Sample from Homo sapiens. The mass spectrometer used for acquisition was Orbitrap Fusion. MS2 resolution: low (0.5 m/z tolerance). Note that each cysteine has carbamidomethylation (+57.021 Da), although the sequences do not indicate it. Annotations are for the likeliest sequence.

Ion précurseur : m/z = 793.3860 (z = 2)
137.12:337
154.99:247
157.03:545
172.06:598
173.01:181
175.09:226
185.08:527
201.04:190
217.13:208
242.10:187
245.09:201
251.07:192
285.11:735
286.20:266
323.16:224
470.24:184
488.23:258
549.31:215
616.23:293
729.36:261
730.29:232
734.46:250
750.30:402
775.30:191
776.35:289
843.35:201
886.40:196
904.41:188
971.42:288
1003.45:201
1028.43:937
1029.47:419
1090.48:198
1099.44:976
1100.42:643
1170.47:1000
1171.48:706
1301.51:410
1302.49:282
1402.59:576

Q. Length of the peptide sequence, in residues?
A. Peptide length = 15 residues.

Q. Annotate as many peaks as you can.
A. 185.08 y1, 488.23 y4, 616.23 y5, 729.36 y6, 843.35 y7, 971.42 y8, 1028.43 y9, 1099.44 y10, 1170.47 y11, 1301.51 y12, 172.06 b2, 285.11 b3, 154.99 b2-NH3, 470.24 b5-NH3 or y4-H2O, 1029.47 y9 M+1, 1100.42 y10 M+1, 1171.48 y11 M+1, 1302.49 y12 M+1

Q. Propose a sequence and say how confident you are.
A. GNLMAAGQNLQSSER[Label:13C(6)15N(4)]
Certainty: near certain

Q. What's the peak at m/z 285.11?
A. Peak at m/z 285.11, assigned b3: the first 3 residues (GNL), charge 1+.

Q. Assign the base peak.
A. m/z 1170.47 is due to y11, that is, the last 11 residues (AAGQNLQSSER), charge 1+.